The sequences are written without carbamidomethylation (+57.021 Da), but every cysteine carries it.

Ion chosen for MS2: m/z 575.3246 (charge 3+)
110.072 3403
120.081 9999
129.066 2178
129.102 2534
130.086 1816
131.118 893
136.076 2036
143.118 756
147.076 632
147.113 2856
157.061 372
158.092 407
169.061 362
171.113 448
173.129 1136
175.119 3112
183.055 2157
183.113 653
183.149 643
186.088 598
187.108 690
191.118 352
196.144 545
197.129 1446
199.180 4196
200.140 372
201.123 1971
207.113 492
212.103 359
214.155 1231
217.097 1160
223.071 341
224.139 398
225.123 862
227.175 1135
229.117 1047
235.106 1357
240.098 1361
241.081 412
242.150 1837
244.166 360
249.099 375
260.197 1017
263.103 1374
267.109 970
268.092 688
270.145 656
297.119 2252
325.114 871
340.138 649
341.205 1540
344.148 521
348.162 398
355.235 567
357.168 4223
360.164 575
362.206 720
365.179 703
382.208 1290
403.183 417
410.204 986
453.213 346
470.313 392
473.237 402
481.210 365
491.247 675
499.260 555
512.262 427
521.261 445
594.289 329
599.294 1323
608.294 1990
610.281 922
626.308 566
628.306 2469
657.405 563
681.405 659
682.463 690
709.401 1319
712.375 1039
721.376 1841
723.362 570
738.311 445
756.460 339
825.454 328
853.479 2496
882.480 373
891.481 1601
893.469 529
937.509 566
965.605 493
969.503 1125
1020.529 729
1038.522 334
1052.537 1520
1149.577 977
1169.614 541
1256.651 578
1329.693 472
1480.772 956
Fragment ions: 147.113 -> y1, 362.206 -> y3, 491.247 -> y4, 628.306 -> y5, 969.503 -> y8, 1169.614 -> y10, 1256.651 -> y11, 227.175 -> b2, 355.235 -> b3, 129.102 -> y1-18, 130.086 -> y1-17, 473.237 -> y4-18, 1480.772 -> y13-17, 199.180 -> a2, 403.183 -> internal-SSLD, 110.072 -> imm H
Candidate peptides:
#1 LLQLSSLDLIHETNK | 0.99
Modified residues: none; Formula: C76H130N20O25; Explained intensity: 22%; Bond coverage: 9 of 14; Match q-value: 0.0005; Order not fixed by the main ion series: S6-L7, D8-I10, T13-N14

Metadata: Species listed for the study: Spodoptera frugiperda and Trichoplusia ni. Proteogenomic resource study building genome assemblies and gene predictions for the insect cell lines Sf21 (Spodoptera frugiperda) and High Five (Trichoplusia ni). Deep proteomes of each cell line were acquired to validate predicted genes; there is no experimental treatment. Cleaved with trypsin. Note that fragments of known charge are reported as if singly charged.